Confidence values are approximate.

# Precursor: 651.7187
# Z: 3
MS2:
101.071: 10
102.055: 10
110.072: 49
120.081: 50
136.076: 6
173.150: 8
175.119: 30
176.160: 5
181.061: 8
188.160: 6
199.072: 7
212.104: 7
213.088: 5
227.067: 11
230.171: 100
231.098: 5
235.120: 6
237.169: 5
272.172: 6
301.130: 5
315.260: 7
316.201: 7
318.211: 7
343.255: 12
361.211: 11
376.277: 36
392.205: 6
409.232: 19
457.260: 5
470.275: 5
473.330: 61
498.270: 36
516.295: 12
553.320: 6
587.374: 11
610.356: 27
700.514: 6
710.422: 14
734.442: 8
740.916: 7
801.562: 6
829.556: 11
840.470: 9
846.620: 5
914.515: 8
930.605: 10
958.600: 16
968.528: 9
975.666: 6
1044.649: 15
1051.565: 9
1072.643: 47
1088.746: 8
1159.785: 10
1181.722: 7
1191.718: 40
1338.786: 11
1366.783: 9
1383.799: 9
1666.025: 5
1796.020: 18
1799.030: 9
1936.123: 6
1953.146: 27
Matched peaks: 376.277 [y1 +K[+229.1629]] | 473.330 [y2 +P] | 237.169 [y2++] | 587.374 [y3 +N] | 734.442 [y4 +F] | 343.255 [b1 +[+229.1629]-L] | 700.514 [b2 +K[+229.1629]] | 829.556 [b3 +E] | 958.600 [b4 +E] | 1072.643 [b5 +N] | 610.356 [b6++ +F] | 1366.783 [b7 +F] | 740.916 [b8++ +N] | 315.260 [a1] | 801.562 [a3] | 930.605 [a4] | 1044.649 [a5] | 1338.786 [a7] | 1953.146 [p] | 102.055 [E immonium] | 120.081 [F immonium] | 230.171 [whole tag]
Match: [+229.1629]-LK[+229.1629]EENFFNPK[+229.1629]
Confidence in the match: confident
Modified residues: a TMT 6/10/11-plex tag on the N-terminus, a TMT 6/10/11-plex tag on K2 and a TMT 6/10/11-plex tag on K10
Chemical formula: C83[13C]12H148N17[15N]3O23
Monoisotopic mass: 1952.1340 Da
Intensity explained: 51%
Bond coverage: 9 of 9
Protein match: Insulin-like growth factor 2 mRNA-binding protein 2 (IGF2BP2, Q9Y6M1)
Position in protein: 496-505
Order taken from the database: none

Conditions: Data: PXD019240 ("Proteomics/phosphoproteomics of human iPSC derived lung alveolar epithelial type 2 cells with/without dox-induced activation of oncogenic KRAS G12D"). The sample is from Homo sapiens. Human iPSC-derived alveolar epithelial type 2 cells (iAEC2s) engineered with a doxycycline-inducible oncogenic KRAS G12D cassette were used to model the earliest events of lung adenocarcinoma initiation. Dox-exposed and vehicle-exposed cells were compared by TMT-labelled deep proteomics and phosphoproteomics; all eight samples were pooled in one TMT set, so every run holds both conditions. Experimental condition: strain: iPSC line with NKX2-1 GFP and SFTPC tdTomato reporters; material: iPSC-derived alveolar epithelial type 2 cells; genotype: doxycycline-inducible KRAS G12D in AAVS1; extract: whole proteome; tmt mix: doxycycline vs vehicle. The proteins had been digested by trypsin. Measured on Q Exactive HF-X. The peak lists were processed by MaxQuant, which moves fragments of known charge to their 1+ m/z.